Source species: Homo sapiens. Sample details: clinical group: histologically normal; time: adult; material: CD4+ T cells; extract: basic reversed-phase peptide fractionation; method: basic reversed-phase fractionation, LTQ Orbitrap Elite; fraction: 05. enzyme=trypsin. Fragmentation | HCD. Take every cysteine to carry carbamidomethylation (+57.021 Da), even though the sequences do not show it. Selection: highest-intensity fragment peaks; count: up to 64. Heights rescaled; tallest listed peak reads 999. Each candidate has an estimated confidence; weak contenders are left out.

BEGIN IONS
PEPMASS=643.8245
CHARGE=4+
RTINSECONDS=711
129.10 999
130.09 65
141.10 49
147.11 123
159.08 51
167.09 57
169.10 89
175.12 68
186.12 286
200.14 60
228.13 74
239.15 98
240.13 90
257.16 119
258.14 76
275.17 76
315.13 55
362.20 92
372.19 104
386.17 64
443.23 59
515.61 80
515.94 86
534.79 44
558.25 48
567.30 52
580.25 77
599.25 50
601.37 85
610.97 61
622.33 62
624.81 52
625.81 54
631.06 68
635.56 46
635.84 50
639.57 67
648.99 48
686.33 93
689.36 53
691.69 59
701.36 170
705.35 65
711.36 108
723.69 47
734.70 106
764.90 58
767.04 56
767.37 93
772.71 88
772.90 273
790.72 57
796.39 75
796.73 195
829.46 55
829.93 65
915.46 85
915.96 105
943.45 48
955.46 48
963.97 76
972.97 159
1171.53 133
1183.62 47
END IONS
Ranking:
  GKADAGKDGNNPAKN[+0.9840]RDASTLQSQK 70%
  GKADAGKDGNNPAKNRDASTLQ[+0.9840]SQK 30%
The fragments leave the site open.
Taxon: Homo sapiens
Neutral mass: 2571.269 Da
Annotated peaks under the best match:
129.10 y1-H2O
186.12 b2
772.90 y14 2+
796.73 y23 3+ isotope
972.97 y18 2+
147.11 y1
257.16 b3
915.96 y17 2+ isotope
372.19 b4
239.15 b3-H2O
362.20 y3
240.13 b3-NH3
169.10 b2-NH3
772.71 y22 3+
515.94 y14 3+ isotope
915.46 y17 2+
515.61 y14 3+
275.17 y2
963.97 y18-H2O 2+
258.14 y2-NH3
796.39 y23 3+
639.57 parent-NH3 4+
829.93 y15 2+
130.09 y1-NH3
691.69 y19 3+
443.23 b5
315.13 int. ADAG
624.81 y11 2+
567.30 y10 2+
648.99 y18 3+